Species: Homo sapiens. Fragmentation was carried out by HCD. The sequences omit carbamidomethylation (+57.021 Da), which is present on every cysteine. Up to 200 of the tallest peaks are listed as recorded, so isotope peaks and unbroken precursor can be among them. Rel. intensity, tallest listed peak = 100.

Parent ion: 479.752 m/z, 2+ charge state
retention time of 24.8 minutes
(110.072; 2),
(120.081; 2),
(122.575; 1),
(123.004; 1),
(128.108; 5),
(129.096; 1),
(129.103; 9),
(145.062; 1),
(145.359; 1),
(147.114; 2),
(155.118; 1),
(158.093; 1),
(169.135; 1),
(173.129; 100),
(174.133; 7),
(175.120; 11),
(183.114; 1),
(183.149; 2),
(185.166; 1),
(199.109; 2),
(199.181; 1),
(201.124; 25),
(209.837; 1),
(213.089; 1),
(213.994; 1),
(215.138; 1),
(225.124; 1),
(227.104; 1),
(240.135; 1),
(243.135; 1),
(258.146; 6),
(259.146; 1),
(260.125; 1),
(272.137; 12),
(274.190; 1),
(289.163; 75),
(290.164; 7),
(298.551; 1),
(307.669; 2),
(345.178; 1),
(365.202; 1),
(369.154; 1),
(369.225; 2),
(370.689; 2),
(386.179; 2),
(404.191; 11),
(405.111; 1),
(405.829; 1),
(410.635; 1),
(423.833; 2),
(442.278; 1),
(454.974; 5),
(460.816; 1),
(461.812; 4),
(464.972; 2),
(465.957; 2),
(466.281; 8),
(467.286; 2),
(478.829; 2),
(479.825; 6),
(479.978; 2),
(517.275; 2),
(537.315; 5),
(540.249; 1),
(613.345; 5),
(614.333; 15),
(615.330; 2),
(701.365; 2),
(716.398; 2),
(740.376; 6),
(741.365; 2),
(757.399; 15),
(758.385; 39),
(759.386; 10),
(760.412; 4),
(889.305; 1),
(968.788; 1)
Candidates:
* TVGSPIN[+0.9840]NR | very strong
PTMs: deamidation on N7
Bonds covered: 7 of 8
Protein match: Aminopeptidase O (AOPEP, Q8N6M6)
Residues: 271-279
Protein's organism: Homo sapiens
Measured neutral mass: 957.489 Da
Residues whose order the peaks leave open: T1-V2
Fragment assignments: int(GS) = 145.06, y1-NH3 = 158.09, a2 = 173.13, a2 isotope = 174.13, y1 = 175.12, b2-H2O = 183.11, b2 = 201.12, b3-H2O = 240.14, b3 = 258.15, y2-NH3 = 272.14, y2 = 289.16, y2 isotope = 290.16, y5^2 = 307.67, b4 = 345.18, y7-H2O^2 = 370.69, y3-H2O = 386.18, y3 = 404.19, y4 = 517.28, y5 = 614.33, y6 = 701.37, y7-H2O = 740.38, y7-NH3 = 741.37, y7 = 758.39, y7 isotope = 759.39